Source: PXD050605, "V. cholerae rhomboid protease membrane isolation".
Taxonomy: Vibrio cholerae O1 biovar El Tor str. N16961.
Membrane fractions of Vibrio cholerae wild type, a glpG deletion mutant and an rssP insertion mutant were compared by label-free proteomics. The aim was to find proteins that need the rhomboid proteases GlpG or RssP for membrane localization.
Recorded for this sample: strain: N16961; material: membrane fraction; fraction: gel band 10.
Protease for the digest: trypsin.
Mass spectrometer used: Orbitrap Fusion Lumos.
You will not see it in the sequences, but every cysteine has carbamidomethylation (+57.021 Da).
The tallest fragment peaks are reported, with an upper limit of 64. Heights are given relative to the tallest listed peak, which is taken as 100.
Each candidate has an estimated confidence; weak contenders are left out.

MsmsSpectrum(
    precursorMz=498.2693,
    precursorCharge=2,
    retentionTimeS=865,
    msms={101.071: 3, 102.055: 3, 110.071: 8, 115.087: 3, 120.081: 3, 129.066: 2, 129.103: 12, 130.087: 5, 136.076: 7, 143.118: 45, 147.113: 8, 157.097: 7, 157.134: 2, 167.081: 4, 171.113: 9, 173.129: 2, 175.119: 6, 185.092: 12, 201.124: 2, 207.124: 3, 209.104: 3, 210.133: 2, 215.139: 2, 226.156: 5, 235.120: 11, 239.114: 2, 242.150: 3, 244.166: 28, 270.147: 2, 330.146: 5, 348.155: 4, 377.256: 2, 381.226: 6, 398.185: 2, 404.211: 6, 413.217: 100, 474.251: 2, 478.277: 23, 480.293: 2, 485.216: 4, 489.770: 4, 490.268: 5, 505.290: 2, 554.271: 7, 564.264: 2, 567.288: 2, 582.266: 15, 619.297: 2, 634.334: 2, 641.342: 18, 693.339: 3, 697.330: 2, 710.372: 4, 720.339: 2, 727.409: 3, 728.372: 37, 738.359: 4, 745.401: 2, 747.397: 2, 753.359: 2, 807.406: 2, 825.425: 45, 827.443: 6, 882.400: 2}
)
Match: GLPSYPHPK
Confidence: 99%
Formula: C47H70N12O12; Precursor error: +0.4 ppm; Share of listed intensity explained: 80%; Backbone bonds with an ion: 7 of 8; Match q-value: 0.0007; Source protein: Pyruvate dehydrogenase E1 component (VC_2414, Q9KPF4); Taxon: Vibrio cholerae; Neutral mass: 994.524 Da
Peak labels:
H immonium 110.071
y1-H2O 129.103
y1-NH3 130.087
Y immonium 136.076
a2 143.118
y1 147.113
internal PS-CO 157.097
internal PS-H2O 167.081
b2 171.113
internal PS 185.092
internal PH-CO 207.124
y2-H2O 226.156
internal PH 235.120
y2 244.166
internal PSY-H2O 330.146
internal PSY 348.155
y3 381.226
internal YPH 398.185
y7-H2O^2 404.211
y7^2 413.217
y4 478.277
internal SYPH 485.216
internal PSYPH 582.266
y5 641.342
y6 728.372
y7 825.425